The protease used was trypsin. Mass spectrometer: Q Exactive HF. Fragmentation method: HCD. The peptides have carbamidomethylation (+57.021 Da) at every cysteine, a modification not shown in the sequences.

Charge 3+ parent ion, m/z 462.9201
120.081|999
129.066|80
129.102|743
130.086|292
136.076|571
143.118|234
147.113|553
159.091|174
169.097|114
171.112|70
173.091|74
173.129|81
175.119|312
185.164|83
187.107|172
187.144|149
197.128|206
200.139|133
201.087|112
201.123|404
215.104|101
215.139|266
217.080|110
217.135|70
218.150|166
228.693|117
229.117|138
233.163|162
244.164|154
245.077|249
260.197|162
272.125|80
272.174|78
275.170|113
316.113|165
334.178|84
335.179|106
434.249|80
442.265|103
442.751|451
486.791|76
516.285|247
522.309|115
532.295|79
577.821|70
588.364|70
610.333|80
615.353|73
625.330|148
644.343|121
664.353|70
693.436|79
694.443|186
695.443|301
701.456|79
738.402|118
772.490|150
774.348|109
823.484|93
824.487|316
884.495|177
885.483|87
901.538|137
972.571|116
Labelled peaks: 147.11 y1 +K, 218.15 y2 +A, 588.36 y5 +KEI, 701.46 y6 +L, 772.49 y7 +A, 901.54 y8 +E, 972.57 y9 +A, 486.79 y9(2+), 522.31 y10(2+) +A, 644.34 y12(2+) +DE, 215.10 b2 +VD, 129.10 y1-H2O, 130.09 y1-NH3, 200.14 y2-H2O, 201.12 y2-NH3, 442.27 y4-H2O, 577.82 y11-H2O(2+), 187.11 a2, 272.13 EAA internal, 316.11 DEA internal
Peptide: VDEAAEALKEIAK
ID confidence: firm, 99%
Modified residues: none; Calculated mass: 1385.7402 Da; Share of listed intensity explained: 33%; Cleavages seen: 10 of 12; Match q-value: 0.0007; Measured neutral mass: 1385.738 Da; Order not fixed by the main ion series: K9-I11